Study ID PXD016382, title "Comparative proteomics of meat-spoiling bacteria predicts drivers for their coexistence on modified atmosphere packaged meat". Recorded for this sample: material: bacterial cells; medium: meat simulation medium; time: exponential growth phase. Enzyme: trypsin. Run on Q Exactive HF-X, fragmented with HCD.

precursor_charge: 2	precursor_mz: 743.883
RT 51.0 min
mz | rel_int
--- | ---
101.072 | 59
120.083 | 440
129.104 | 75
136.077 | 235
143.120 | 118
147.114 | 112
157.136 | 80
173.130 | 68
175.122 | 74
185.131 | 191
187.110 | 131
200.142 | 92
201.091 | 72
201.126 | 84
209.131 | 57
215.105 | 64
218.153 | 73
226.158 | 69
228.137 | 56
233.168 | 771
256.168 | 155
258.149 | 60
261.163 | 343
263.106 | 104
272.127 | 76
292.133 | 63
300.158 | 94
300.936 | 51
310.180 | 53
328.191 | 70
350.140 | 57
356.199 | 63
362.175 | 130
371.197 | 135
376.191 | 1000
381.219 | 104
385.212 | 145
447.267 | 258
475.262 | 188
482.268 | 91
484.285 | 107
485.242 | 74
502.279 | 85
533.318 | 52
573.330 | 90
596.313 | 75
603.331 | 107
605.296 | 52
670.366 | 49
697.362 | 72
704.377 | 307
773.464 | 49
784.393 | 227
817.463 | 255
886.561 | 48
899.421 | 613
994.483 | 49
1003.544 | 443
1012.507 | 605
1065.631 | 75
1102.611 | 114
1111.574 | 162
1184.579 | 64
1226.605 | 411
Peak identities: 147.114: y(1), 218.153: y(2), 381.219: y(3), 482.268: y(4), 596.313: y(5), 697.362: y(6), 784.393: y(7), 899.421: y(8), 1012.507: y(9), 1111.574: y(10), 1226.605: y(11), 261.163: b(2), 376.191: b(3), 475.262: b(4), 129.104: y(1)-H2O, 200.142: y(2)-H2O, 201.126: y(2)-NH3, 605.296: y(11)-NH3++, 233.168: a(2), 447.267: a(4), 187.110: int(DV-CO), 215.105: int(DV), 263.106: int(FD), 328.191: int(DVI), 362.175: int(FDV), 120.083: imm. F, 136.077: imm. Y
Best match: LFDVIDSTNTYAK
Confidence: high
Modified residues: none
Formula: C67H103N15O23
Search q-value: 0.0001
Measured neutral mass: 1485.751 Da
Probably co-isolated: IAAEVWLTTGAQAR, charge 2, m/z 743.91; its peaks: 175.122: y(1), 185.131: b(2), 256.168: b(3), 385.212: b(4), 484.285: b(5), 502.279: y(5), 603.331: y(6), 670.366: b(6), 704.377: y(7), 817.463: y(8), 1003.544: y(9), 1102.611: y(10)